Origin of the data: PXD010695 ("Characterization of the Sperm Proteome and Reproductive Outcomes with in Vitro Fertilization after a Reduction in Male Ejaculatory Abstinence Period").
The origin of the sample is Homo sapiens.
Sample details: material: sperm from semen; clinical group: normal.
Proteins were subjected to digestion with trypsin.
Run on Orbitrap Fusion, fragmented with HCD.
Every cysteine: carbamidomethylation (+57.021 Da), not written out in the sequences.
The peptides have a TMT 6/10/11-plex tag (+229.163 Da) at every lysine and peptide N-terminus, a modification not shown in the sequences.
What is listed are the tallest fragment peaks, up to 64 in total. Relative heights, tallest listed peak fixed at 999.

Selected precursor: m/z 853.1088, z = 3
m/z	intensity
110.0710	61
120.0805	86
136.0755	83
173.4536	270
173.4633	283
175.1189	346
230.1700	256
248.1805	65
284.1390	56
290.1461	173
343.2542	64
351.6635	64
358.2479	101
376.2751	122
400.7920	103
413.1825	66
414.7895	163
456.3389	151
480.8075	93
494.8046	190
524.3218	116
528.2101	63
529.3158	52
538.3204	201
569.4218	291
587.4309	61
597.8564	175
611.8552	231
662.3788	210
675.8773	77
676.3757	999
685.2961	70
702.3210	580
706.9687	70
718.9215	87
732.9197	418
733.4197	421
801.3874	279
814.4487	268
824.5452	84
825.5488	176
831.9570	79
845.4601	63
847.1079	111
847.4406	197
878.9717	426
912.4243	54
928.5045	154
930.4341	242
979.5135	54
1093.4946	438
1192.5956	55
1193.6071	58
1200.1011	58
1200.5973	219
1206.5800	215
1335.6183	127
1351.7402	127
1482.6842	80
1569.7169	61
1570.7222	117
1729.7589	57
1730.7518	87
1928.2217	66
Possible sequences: {"KQLCSFEIYEVPWEDR": "near certain"}
Modified residues: only the fixed ones | Monoisotopic mass: 2556.3088 Da | Bond coverage: 13 of 15 | Taxon: Homo sapiens | Measured neutral mass: 2556.305 Da | Residues whose order the peaks leave open: P12-E14
Ion assignments: b7²⁺ = 676.38, y5 = 702.32, y8 = 1093.49, b10²⁺ = 878.97, b8²⁺+i = 733.42, b8²⁺ = 732.92, y1 = 175.12, y6 = 801.39, b9²⁺ = 814.45, cleaved tag = 230.17, y7 = 930.43, b6²⁺ = 611.86, y9 = 1206.58, b5²⁺ = 538.32, precursor-NH3³⁺ = 847.44, b4²⁺ = 494.80, y2 = 290.15, b3²⁺ = 414.79, b11²⁺ = 928.50, b7 = 1351.74, y10 = 1335.62, precursor-H2O³⁺ = 847.11, b2²⁺ = 358.25, y13+i = 1730.75, immonium F = 120.08, immonium Y = 136.08, y11 = 1482.68, y5-NH3 = 685.30, internal-PWE = 413.18, y5²⁺ = 351.66, internal-PWED = 528.21, b1 = 587.43, y12 = 1569.72, y13 = 1729.76, internal-PW = 284.14, y7-H2O = 912.42, b5-H2O²⁺ = 529.32